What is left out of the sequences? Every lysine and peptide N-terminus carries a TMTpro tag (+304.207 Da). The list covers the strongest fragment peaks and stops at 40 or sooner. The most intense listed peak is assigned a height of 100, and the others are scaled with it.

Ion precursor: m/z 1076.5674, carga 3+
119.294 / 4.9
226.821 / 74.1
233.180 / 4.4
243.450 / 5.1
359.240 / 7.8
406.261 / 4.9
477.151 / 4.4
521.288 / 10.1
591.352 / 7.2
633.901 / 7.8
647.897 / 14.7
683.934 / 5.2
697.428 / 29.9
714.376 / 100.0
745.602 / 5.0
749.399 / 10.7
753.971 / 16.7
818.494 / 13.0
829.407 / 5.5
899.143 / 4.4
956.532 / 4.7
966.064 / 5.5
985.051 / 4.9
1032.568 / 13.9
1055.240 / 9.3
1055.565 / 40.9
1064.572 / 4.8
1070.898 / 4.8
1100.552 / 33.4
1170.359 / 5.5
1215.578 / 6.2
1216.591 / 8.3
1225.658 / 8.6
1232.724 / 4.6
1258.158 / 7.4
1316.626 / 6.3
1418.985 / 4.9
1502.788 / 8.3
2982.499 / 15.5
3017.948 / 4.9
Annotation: y(3)+ (359.240), b(1)+ (406.261), b(2)+ (521.288), b(5)++ (591.352), b(6)++ (647.897), b(7)++ (697.428), y(6)+ (714.376), b(4)+ (749.399), b(8)++ (753.971), b(9)++ (818.494), y(7)+ (829.407), b(11)++ (956.532), b(13)-H2O++ (1055.565), b(13)++ (1064.572), prec-NH3+++ (1070.898), y(10)+ (1100.552), y(11)+ (1215.578), y(11)+ isotope (1216.591), y(12)+ (1316.626)
Plausible peptides:
1) TDLDKLVIEM[Oxidation]ETN[Deamidated]GTIDPEEAIR (prob. 0.99)
Modifications: oxidation on M10 and deamidation on N13
Backbone bonds with an ion: 14 of 22
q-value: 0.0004
Precursor neutral mass: 3226.680 Da
Residues whose order the peaks leave open: L3-D4, M10-E11, G14-I16, P18-E20, A21-R23

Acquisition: The digesting enzyme was trypsin. Acquisition instrument: Orbitrap Fusion Lumos.